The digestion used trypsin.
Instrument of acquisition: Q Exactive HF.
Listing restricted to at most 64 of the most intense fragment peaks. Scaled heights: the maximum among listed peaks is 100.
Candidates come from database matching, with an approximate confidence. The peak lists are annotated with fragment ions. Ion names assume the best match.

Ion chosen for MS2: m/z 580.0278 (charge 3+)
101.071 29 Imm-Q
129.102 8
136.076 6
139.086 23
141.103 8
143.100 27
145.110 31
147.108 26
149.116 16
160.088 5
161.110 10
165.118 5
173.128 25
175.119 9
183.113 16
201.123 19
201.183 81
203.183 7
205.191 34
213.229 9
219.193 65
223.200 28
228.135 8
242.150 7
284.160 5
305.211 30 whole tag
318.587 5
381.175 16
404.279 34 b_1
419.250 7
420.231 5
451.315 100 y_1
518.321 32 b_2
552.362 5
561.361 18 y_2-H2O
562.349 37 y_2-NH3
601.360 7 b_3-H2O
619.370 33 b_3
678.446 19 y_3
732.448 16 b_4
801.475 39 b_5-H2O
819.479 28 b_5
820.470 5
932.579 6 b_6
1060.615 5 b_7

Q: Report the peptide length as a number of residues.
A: Length: 10 residues.

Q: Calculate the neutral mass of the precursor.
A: 1737.062 Da, obtained as 3 × (m/z − 1.00728).

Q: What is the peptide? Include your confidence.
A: (itraq8)-VNTLSLQVQK(itraq8)
Confidence: confident